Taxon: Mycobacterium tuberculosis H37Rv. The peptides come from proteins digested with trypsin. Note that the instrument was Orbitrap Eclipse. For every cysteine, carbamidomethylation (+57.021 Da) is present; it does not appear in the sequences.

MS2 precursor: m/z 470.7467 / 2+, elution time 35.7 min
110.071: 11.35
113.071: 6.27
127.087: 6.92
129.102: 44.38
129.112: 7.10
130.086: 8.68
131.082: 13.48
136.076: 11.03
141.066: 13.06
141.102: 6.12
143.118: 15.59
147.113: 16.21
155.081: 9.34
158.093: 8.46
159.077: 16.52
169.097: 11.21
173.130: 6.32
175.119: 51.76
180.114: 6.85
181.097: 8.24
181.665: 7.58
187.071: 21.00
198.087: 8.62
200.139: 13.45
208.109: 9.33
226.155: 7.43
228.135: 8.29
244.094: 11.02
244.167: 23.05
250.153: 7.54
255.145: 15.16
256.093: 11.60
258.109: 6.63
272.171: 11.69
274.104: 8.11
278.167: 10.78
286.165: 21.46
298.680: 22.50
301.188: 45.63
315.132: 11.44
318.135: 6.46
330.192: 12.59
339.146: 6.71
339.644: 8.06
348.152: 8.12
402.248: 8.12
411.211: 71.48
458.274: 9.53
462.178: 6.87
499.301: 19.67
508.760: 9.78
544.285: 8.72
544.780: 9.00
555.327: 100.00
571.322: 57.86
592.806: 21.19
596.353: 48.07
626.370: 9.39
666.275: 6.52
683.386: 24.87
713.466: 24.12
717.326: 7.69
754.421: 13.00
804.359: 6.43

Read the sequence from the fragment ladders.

In neutral form, the 2+ precursor at m/z 470.7467 has a mass of 939.479 Da.

The y series is read from the C-terminus and starts from water plus a proton (19.018):
y1 175.119: +156.101 = R
y2 272.171: +97.052 = P
y4 458.274: +186.103 = a gap that fits S + V (order open)
y5 555.327: +97.053 = P
y6 626.370: +71.043 = A
y7 683.386: +57.016 = G
y8 754.421: +71.035 = A
From the last y ion to the intact peptide (MH+): 186.07 = a gap that fits W, or A + D, or E + G (order open)

The b ladder begins at 1.007 (a proton) and is read from the N-terminus:
b(n) 187.071: +186.064 = a gap that fits W, or A + D, or E + G (order open)
b(n) 258.109: +71.038 = A
b(n) 315.132: +57.023 = G

Result: <gap 186.064>AGAP<gap 186.103>PR, incomplete where a mass is shown.

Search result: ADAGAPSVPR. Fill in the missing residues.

186.064 Da is AD, whose residues add up to 186.064.
186.103 Da is SV, whose residues add up to 186.100.
The peptide's calculated mass is 939.477 Da.

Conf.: confident
Labelled peaks: y5 = 555.33, y1 = 175.12, y7 = 683.39, b2 = 187.07, a2 = 159.08, y2-17 = 255.15, y8 = 754.42, y2 = 272.17, b4 = 315.13, int. DAG = 244.09, y5^2 = 278.17, y4 = 458.27, y6 = 626.37, y1-17 = 158.09, imm. R = 129.11, b3 = 258.11